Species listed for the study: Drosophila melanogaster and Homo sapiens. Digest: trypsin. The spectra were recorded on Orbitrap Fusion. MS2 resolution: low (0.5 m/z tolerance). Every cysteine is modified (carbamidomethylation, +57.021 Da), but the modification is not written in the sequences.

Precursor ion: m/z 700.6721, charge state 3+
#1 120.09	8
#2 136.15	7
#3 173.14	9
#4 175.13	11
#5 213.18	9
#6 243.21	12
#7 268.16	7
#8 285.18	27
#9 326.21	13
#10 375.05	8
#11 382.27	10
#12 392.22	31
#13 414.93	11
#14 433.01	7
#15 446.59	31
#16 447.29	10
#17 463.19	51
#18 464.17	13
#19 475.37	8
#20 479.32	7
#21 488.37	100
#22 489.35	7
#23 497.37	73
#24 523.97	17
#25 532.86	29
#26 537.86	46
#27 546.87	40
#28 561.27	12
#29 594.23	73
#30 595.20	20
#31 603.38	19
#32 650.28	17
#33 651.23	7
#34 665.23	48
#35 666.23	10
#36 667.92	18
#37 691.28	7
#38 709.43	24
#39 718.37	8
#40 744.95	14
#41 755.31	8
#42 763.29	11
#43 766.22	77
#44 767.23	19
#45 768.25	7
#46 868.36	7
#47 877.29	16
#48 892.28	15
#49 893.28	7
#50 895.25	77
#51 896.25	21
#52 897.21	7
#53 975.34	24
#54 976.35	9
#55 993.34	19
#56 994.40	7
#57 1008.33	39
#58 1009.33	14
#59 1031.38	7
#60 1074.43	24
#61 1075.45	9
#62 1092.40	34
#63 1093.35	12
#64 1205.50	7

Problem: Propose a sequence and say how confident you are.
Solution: FHIDHLETVIETAMAGCR
Probability correct: 99%

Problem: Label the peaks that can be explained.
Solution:
766.22 → y7
895.25 → y8
594.23 → y5
497.37 → b8++
463.19 → y4
665.23 → y6
537.86 → b9-H2O++
546.87 → b9++
1008.33 → y9
1092.40 → b9
446.59 → b7++
392.22 → y3
285.18 → b2
709.43 → b12-H2O++
975.34 → b8-H2O
1074.43 → b9-H2O
896.25 → y8 M+1
595.20 → y5 M+1
603.38 → b10++
767.23 → y7 M+1
993.34 → b8
667.92 → b11++
650.28 → b5
877.29 → y8-H2O
892.28 → b7
1009.33 → y9 M+1
744.95 → b13-H2O++
464.17 → y4 M+1
1093.35 → b9 M+1
175.13 → y1
763.29 → b6
666.23 → y6 M+1
382.27 → b6++
976.35 → b8-H2O M+1
1075.45 → b9-H2O M+1
375.05 → y3-NH3
718.37 → b12++
651.23 → b5 M+1
893.28 → b7 M+1
1205.50 → b10
479.32 → b12+++
994.40 → b8 M+1

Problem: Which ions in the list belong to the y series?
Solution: y1, y3, y4, y5, y6, y7, y8 and y9.